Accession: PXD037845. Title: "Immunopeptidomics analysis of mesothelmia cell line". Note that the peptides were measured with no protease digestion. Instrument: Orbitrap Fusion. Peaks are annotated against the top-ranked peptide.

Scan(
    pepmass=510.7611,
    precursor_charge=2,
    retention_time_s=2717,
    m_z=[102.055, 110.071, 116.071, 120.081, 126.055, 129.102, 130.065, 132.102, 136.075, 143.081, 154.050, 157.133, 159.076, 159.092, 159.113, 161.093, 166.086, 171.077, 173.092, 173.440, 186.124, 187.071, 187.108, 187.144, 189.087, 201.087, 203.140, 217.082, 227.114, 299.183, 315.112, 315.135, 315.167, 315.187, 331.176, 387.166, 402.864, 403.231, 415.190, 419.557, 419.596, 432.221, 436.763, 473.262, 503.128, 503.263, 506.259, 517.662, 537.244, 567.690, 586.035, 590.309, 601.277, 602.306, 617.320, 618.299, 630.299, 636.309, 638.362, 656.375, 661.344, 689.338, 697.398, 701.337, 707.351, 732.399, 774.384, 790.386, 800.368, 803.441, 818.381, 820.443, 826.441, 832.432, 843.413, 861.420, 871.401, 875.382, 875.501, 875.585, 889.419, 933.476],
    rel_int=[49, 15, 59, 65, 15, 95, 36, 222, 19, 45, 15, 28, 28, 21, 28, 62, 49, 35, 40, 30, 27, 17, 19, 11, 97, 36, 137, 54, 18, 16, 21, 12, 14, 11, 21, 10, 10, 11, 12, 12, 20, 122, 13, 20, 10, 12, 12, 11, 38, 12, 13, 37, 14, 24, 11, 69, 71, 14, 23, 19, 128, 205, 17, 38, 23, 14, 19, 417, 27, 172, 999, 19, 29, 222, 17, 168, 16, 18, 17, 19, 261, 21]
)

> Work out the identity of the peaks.
132.102 [y_1 +L]; 203.140 [y_2 +A]; 832.432 [y_7]; 933.476 [y_8 +T]; 189.087 [b_2 +ST]; 432.221 [b_4 +SR]; 618.299 [b_5 +W]; 689.338 [b_6 +A]; 818.381 [b_7 +E]; 889.419 [b_8 +A]; 171.077 [b_2-H2O]; 415.190 [b_4-NH3]; 601.277 [b_5-NH3]; 800.368 [b_7-H2O]; 871.401 [b_8-H2O]; 161.093 [a_2]; 590.309 [a_5]; 661.344 [a_6]; 790.386 [a_7]; 861.420 [a_8]; 173.092 [AE-CO internal]; 201.087 [AE internal]; 387.166 [WAE internal]; 102.055 [immonium E]; 159.092 [immonium W]

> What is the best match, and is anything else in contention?
STSRWAEAL, 99%

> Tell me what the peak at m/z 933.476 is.
The signal at m/z 933.476 corresponds to y_8, namely the last 8 residues (TSRWAEAL), charge 1+.

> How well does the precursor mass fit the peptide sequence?
Expected m/z 510.7591; deviation +4.0 ppm.

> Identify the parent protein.
V-type proton ATPase catalytic subunit A (ATP6V1A, P38606), residues 350 to 358.